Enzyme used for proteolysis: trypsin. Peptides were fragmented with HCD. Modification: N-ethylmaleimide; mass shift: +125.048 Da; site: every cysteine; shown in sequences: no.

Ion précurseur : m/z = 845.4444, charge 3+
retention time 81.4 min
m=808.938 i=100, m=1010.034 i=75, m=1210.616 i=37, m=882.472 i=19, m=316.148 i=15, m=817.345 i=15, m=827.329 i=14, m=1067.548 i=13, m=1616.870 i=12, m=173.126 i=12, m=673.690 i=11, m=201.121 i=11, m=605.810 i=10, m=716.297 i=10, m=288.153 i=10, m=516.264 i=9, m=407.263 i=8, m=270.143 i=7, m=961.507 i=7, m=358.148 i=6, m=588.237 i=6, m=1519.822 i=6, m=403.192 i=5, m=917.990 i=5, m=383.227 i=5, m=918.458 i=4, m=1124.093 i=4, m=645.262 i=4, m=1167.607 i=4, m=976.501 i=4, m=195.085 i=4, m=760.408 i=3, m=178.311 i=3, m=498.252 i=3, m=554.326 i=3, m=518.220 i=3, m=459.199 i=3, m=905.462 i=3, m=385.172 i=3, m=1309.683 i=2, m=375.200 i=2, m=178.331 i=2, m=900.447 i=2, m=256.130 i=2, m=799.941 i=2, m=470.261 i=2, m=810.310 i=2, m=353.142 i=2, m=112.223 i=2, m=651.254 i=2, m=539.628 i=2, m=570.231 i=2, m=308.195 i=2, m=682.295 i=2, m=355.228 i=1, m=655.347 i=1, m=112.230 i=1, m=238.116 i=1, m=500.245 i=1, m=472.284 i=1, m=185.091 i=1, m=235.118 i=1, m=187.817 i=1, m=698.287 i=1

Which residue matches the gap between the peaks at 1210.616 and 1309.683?
It works out to 99.067, which fits valine (V) (residue mass 99.068).

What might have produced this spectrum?
SLSLDPSAFPPLVPHASTSSAPSLR
Confidence in the match: confident, 99%

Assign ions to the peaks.
a2 (173.126), PS internal (185.091), b2 (201.121), PH internal (235.118), PSA-H2O internal (238.116), PSA internal (256.130), b3-H2O (270.143), b3 (288.153), PPL internal (308.195), SLD internal (316.148), b4-H2O (383.227), PPLV internal (407.263), y4 (472.284), b5-H2O (498.252), PSAFP internal (500.245), b5 (516.264), y12^2 (605.810), y13^2 (655.347), y15^2 (760.408), y16-H2O^2 (799.941), y16^2 (808.938), y17^2 (882.472), b9-H2O (900.447), y9 (905.462), y18^2 (917.990), b9 (918.458), y19^2 (961.507), y10 (976.501), y20^2 (1010.034), y21^2 (1067.548), y22^2 (1124.093), y23^2 (1167.607), y12 (1210.616), y13 (1309.683), y15 (1519.822), y16 (1616.870)